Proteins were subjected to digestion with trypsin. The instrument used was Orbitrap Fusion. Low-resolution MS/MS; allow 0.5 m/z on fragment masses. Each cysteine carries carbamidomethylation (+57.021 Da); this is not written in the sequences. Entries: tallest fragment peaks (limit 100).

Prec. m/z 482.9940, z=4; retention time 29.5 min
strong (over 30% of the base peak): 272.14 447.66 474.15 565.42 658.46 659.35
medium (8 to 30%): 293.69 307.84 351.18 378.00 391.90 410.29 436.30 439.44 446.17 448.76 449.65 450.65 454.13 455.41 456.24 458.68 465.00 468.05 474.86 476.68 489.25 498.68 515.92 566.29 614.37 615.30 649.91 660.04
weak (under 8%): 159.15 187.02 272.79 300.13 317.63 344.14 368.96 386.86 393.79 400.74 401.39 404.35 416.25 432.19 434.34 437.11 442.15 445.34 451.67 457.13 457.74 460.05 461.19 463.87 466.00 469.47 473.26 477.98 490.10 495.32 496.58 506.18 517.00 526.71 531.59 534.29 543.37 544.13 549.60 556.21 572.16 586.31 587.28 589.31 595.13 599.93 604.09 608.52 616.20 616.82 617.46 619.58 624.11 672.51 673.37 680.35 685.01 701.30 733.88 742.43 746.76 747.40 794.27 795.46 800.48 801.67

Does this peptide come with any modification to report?
No, none to report.

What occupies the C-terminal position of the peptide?
Lysine (K).

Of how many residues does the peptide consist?
Peptide length = 16 residues.

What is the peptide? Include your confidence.
#1 CREPASVVDEIEFLHK (confident, 99%)

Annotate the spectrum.
272.14  b4^2
307.84  b5^2
351.18  b6^2
439.44  y11^3
446.17  b3
450.65  b8^2
498.68  b9-H2O^2
515.92  y8^2
543.37  b4
565.42  y9^2
614.37  b5
658.46  y11^2
701.30  b6
800.48  b7

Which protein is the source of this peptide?
B12-binding domain-containing radical SAM protein (B2M23_05570, A0AAC9QSV6), residues 225 to 240 (not unique: other genes encoding it, 1).

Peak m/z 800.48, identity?
The ion observed at m/z 800.48 is b7. It represents the first 7 residues (CREPASV), charge 1+.

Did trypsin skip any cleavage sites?
Yes, 1: after R2.